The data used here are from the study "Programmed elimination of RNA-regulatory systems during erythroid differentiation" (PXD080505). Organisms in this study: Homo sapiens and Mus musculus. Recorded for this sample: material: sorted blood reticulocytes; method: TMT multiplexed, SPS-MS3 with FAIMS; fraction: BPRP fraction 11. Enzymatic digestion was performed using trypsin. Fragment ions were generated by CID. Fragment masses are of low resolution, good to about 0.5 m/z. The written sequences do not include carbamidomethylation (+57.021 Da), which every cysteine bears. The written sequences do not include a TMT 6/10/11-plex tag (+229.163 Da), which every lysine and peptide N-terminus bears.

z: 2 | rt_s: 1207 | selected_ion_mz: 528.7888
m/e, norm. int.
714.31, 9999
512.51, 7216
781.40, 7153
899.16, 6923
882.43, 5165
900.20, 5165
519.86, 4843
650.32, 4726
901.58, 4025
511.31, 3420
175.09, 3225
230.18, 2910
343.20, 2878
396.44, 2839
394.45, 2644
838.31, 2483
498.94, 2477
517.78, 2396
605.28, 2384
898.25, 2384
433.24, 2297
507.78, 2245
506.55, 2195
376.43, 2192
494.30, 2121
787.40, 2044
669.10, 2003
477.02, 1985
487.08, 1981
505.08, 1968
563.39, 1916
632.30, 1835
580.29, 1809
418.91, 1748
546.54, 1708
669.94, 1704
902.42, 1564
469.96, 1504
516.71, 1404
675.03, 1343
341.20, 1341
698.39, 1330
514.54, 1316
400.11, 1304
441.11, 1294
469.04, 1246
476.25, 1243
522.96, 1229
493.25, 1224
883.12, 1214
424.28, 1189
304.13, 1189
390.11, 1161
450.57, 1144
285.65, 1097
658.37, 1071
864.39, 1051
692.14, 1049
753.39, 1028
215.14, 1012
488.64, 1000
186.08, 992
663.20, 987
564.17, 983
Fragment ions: 175.09 (y_1) | 494.30 (y_4) | 714.31 (y_6) | 343.20 (b_1) | 400.11 (b_2) | 563.39 (b_3) | 650.32 (b_4) | 781.40 (b_5) | 882.43 (b_6) | 390.11 (y_3-NH3) | 632.30 (b_4-H2O) | 864.39 (b_6-H2O) | 519.86 (prec-H2O^2)
Sequence: LGYSMTR
How sure: 0.95
Modified residues: only the fixed ones | Calculated monoisotopic mass: 1055.5637 Da | Intensity explained: 31% | Backbone bonds with an ion: 6 of 6 | Precursor neutral mass: 1055.563 Da | Stretches of unproven order: none